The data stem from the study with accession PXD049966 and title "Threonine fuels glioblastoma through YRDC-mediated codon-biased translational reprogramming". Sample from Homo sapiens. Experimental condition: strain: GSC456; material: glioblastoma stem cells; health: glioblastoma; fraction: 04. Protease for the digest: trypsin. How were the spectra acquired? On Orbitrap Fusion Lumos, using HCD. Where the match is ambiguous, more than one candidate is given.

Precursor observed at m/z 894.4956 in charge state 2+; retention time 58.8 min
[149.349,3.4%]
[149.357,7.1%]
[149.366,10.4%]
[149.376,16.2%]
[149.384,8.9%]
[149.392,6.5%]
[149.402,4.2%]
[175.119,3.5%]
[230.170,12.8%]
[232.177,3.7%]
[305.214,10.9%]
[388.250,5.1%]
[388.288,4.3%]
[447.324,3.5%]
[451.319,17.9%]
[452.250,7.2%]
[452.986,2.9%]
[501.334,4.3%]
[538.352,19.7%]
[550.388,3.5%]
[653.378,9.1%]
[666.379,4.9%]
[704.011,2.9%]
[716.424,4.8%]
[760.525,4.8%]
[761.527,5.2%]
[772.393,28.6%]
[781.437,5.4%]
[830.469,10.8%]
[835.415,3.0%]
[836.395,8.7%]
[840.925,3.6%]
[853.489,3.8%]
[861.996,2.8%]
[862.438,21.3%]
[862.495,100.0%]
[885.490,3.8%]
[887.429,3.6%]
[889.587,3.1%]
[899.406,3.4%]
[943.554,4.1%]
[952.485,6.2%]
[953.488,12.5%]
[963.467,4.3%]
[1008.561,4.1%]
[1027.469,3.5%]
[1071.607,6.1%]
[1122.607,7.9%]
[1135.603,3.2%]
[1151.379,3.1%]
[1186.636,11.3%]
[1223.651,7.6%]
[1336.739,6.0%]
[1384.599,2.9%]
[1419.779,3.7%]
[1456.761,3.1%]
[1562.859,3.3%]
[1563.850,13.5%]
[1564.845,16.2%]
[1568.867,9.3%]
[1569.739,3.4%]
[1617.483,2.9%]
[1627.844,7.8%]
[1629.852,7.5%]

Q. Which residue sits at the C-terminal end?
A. Lysine, i.e. K.

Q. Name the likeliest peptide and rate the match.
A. (+304.21)-M(+15.99)ITGGNLQDSK(+304.21)
Confidence: 0.99

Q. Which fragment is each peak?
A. 305.214 intact tag, 451.319 y1, 452.250 b1, 501.334 b2-CH4SO, 538.352 y2, 653.378 y3, 666.379 b3, 716.424 b5-CH4SO, 781.437 y4, 830.469 b6-CH4SO, 862.495 p-CH4SO²⁺, 885.490 p-H2O²⁺, 943.554 b7-CH4SO, 1008.561 y6, 1071.607 b8-CH4SO, 1122.607 y8, 1135.603 b8, 1186.636 b9-CH4SO, 1223.651 y9, 1336.739 y10

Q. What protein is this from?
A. Deoxyribonuclease TATDN1 (TATDN1, Q6P1N9), residues 48 to 58.

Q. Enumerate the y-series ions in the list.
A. y1, y2, y3, y4, y6, y8, y9 and y10.

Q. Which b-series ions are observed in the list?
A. b1, b3 and b8.

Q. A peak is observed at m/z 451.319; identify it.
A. The identity of the m/z 451.319 peak is y1: the last residue (K), charge 1+.